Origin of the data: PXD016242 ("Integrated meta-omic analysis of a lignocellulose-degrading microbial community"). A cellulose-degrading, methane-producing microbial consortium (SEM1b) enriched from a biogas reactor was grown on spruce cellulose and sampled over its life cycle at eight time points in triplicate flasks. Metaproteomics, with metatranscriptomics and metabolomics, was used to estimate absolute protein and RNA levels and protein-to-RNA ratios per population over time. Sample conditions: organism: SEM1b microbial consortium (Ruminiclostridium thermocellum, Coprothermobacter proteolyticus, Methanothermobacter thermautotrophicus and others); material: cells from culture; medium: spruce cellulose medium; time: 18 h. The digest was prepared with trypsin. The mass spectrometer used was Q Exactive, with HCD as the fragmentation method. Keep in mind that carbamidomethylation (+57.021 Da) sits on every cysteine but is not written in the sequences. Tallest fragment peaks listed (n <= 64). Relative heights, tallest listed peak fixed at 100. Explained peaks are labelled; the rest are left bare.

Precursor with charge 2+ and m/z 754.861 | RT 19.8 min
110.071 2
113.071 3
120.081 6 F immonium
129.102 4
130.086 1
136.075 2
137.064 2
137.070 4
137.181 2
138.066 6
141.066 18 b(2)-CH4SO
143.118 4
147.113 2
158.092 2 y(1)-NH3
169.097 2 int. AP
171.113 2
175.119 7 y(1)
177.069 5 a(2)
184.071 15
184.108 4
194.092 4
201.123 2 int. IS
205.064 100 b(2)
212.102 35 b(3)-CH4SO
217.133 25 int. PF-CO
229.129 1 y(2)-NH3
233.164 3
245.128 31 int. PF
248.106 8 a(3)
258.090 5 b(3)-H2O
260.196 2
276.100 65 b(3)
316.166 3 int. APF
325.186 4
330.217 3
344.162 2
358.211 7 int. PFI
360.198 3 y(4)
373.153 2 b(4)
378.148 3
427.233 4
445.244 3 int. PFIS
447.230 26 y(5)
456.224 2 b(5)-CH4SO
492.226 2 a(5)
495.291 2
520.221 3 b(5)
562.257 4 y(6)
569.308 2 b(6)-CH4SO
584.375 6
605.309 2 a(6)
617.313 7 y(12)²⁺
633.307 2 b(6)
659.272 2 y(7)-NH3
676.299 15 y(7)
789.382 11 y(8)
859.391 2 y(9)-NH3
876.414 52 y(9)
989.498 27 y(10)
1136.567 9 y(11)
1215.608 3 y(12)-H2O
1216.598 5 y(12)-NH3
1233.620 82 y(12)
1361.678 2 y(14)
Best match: M(ox)GAPFISINDSGGAR (confident)
Chemical formula: C63H101N19O22S; Calculated monoisotopic mass: 1507.7089 Da; Bonds covered: 12 of 14; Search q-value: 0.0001; Neutral mass: 1507.707 Da